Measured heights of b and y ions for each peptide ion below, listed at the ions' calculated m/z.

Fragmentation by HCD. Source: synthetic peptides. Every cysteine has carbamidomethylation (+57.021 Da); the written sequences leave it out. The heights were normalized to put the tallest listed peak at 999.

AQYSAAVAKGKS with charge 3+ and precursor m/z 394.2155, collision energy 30
106.050 182 y1
200.103 950 b2
234.145 79 y2
245.653 79 y5²⁺
291.166 312 y3
295.187 140 y6²⁺
330.706 320 y7²⁺
366.224 386 y8²⁺
409.740 559 y9²⁺
419.261 456 y4
474.251 24 b10²⁺
490.298 999 y5
491.272 290 y10²⁺
521.235 17 b5
589.367 606 y6
592.273 14 b6
660.404 657 y7
731.441 509 y8
818.473 425 y9

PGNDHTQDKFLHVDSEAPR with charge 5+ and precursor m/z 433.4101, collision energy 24
136.589 116 y2²⁺
155.081 50 b2
172.108 54 y3²⁺
175.119 180 y1
261.109 49 b5²⁺
269.124 13 b3
272.172 999 y2
311.633 29 b6²⁺
343.209 491 y3
375.662 18 b7²⁺
384.151 58 b4
433.567 62 y11³⁺
455.723 29 y8²⁺
464.221 304 b12³⁺
472.251 87 y4
497.244 101 b13³⁺
512.265 19 y9²⁺
521.210 22 b5
535.587 349 b14³⁺
548.278 39 y14³⁺
559.283 238 y5
564.597 503 b15³⁺
585.799 51 y10²⁺
607.611 280 b16³⁺
627.299 22 b11²⁺
674.310 124 y6
695.829 65 b12²⁺

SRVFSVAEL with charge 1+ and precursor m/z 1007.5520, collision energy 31
244.140 210 b2
343.209 166 b3
490.277 160 b4
577.309 116 b5
676.378 125 b6
747.415 260 b7
876.457 999 b8

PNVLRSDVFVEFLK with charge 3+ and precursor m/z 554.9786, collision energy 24
147.113 152 y1
212.103 371 b2
260.197 71 y2
290.682 41 b5²⁺
311.171 137 b3
391.711 341 b7²⁺
407.265 63 y3
441.246 243 b8²⁺
498.774 92 y8²⁺
514.780 126 b9²⁺
536.308 204 y4
564.314 49 b10²⁺
620.340 99 y10²⁺
628.835 242 b11²⁺
635.376 148 y5
676.882 363 y11²⁺
702.370 164 b12²⁺
726.417 719 y12²⁺
782.445 249 y6
783.438 999 y13²⁺
881.513 151 y7

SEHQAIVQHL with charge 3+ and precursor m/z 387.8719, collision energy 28
132.102 215 y1
269.161 999 y2
277.122 26 b5²⁺
354.141 281 b3
397.219 80 y3
482.199 449 b4
496.288 320 y4
553.237 571 b5
609.372 27 y5
666.321 58 b6

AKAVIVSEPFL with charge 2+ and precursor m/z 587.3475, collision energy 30
132.102 188 y1
200.139 63 b2
271.176 22 b3
279.170 221 y2
291.702 6 b6²⁺
335.218 6 b7²⁺
370.245 138 b4
376.223 999 y3
399.740 22 b8²⁺
448.266 42 b9²⁺
483.329 194 b5
505.266 37 y4
582.397 280 b6
592.298 21 y5
669.429 56 b7
691.366 31 y6
798.472 389 b8
804.450 18 y7
895.525 43 b9
1042.593 108 b10

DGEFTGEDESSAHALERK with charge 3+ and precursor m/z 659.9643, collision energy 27
147.113 33 y1
173.056 167 b2
302.098 463 b3
303.214 23 y2
449.167 88 b4
499.773 30 y9²⁺
550.214 69 b5
564.294 42 y10²⁺
616.378 29 y5
621.807 142 y11²⁺
686.329 111 y12²⁺
714.839 966 y13²⁺
753.437 34 y6
765.363 999 y14²⁺
838.897 753 y15²⁺

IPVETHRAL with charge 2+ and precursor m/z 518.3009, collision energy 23
132.102 9 y1
211.144 82 b2
310.213 31 b3
359.240 16 y3
413.233 46 y7²⁺
417.235 22 b7²⁺
439.255 23 b4
452.754 68 b8²⁺
461.759 999 y8²⁺
496.299 28 y4
597.347 52 y5
726.389 102 y6
825.458 125 y7
922.510 64 y8

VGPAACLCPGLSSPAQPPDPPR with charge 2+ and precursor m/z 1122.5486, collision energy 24
175.119 83 y1
369.224 846 y3
396.224 96 b5
556.255 96 b6
669.339 165 b7
678.357 999 y6
829.370 495 b8
974.505 306 y9
1044.504 235 y20²⁺
1061.537 152 y10
1096.528 170 b11
1148.569 239 y11
1183.560 94 b12
1270.592 170 b13
1318.675 89 y13
1415.728 865 y14
1566.740 341 b16
1575.758 234 y15
1688.842 112 y16
1848.873 97 y17
1875.873 138 b19

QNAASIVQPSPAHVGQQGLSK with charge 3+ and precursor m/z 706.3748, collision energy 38
147.113 855 y1
234.145 551 y2
243.109 520 b2
314.146 425 b3
385.183 98 b4
404.250 171 y4
472.215 125 b5
477.262 232 y9²⁺
561.307 541 y11²⁺
604.823 159 y12²⁺
653.349 329 y13²⁺
717.378 999 y14²⁺
717.389 999 y7
816.457 495 y8
953.516 394 y9
1024.553 179 y10
1121.606 417 y11
1208.638 251 y12
1305.691 675 y13

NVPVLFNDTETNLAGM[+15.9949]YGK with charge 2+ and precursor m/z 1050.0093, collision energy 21
147.113 6 y1
204.134 28 y2
214.119 59 b2
311.171 18 b3
367.198 36 y3
410.240 43 b4
514.233 9 y4
523.324 75 b5
571.254 73 y5
642.292 49 y6
670.392 53 b6
755.376 17 y7
784.435 15 b7
845.393 22 y15²⁺
869.419 20 y8
899.462 13 b8
943.454 999 y17²⁺
970.466 34 y9
992.988 17 y18²⁺
1000.510 10 b9
1099.509 17 y10
1129.552 13 b10
1200.557 27 y11
1230.600 7 b11
1315.583 32 y12
1344.643 5 b12
1429.626 70 y13
1457.727 12 b13
1528.764 14 b14
1576.695 73 y14
1585.786 3 b15
1689.779 40 y15
1732.821 7 b16
1788.847 4 y16
1885.900 28 y17
1895.884 5 b17
1952.906 2 b18

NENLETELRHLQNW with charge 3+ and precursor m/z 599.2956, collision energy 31
205.097 419 y1
244.093 903 b2
319.140 526 y2
358.136 260 b3
447.199 173 y3
471.220 117 b4
483.767 32 y7²⁺
548.288 39 y8²⁺
598.812 290 y9²⁺
663.333 494 y10²⁺
675.344 466 b11²⁺
697.342 197 y5
719.875 461 y11²⁺
739.373 208 b12²⁺
776.897 999 y12²⁺
796.395 121 b13²⁺
841.418 230 y13²⁺
853.443 167 y6
966.527 149 y7
1095.569 130 y8
1196.617 197 y9
1325.660 143 y10

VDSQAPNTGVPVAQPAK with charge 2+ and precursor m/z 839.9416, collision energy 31
147.113 64 y1
215.103 131 b2
218.150 42 y2
302.135 37 b3
315.203 443 y3
430.193 80 b4
443.261 47 y4
501.230 274 b5
514.298 115 y5
589.830 147 y12²⁺
625.349 72 y13²⁺
710.420 826 y7
809.488 44 y8
866.509 151 y9
870.395 25 b9
967.557 105 y10
969.464 30 b10
1081.600 56 y11
1178.653 999 y12
1249.690 150 y13

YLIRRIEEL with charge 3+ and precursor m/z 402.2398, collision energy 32
132.102 189 y1
277.155 50 b2
351.724 110 b5²⁺
390.239 18 b3
408.240 263 y6²⁺
464.782 999 y7²⁺
472.787 476 b7²⁺
521.324 937 y8²⁺
537.309 179 b8²⁺
659.372 18 y5
928.557 14 y7